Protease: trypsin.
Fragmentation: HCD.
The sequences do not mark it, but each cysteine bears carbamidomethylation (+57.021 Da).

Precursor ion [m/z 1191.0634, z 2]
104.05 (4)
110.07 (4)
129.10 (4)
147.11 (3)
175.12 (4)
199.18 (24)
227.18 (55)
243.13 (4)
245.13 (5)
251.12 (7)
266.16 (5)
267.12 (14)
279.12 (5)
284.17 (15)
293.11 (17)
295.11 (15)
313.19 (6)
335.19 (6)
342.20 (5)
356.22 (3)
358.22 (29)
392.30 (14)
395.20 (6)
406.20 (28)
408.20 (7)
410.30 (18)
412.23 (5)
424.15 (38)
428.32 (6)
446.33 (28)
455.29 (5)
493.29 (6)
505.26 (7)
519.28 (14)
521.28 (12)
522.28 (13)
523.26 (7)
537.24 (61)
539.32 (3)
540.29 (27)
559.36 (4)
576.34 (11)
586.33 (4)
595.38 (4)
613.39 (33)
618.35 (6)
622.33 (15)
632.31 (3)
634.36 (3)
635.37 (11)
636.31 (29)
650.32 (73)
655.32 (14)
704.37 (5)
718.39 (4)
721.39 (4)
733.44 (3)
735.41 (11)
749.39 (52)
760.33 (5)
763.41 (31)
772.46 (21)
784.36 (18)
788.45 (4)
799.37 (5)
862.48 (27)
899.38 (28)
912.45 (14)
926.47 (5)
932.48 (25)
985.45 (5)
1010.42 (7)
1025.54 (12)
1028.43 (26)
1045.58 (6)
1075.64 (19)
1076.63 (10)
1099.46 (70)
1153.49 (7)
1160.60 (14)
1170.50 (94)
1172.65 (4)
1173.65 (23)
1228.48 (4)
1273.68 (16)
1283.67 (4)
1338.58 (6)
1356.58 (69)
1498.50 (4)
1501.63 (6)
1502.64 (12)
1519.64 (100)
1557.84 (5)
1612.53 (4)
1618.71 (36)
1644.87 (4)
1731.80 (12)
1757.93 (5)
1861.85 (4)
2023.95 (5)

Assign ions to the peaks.
1519.64 y12
1170.50 y10
650.32 b5
1099.46 y9
1356.58 y11
537.24 int. IMYE
227.18 b2
424.15 int. MYE
1618.71 y13
763.41 b6
358.22 b3
899.38 y7
406.20 int. YEL
862.48 b7
540.29 y4
1028.43 y8
199.18 a2
784.36 y6
293.11 int. YE
284.17 y2
622.33 a5
295.11 int. MY
655.32 y5
267.12 int. MY-CO
522.28 y4-H2O
1731.80 y14
521.28 b4
1025.54 b8
735.41 a6
505.26 int. YELV
523.26 y4-NH3
408.20 int. IMY
1153.49 y10-NH3
1010.42 y8-H2O
395.20 y3-NH3
1338.58 y11-H2O
1501.63 y12-H2O
493.29 a4
266.16 y2-H2O
412.23 y3
245.13 int. IM
342.20 int. ELV
760.33 y12^2
110.07 immonium H
243.13 int. EL
129.10 y1-H2O
104.05 immonium M
147.11 y1
632.31 b5-H2O

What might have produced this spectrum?
IIMYELVYWAAEDEDQQHK (confidence 0.99)

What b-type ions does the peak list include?
b2, b3, b4, b5, b6, b7 and b8.

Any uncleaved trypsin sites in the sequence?
It has none.

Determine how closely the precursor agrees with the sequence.
Referenced to the computed m/z of 1191.0596, the error is +3.2 ppm.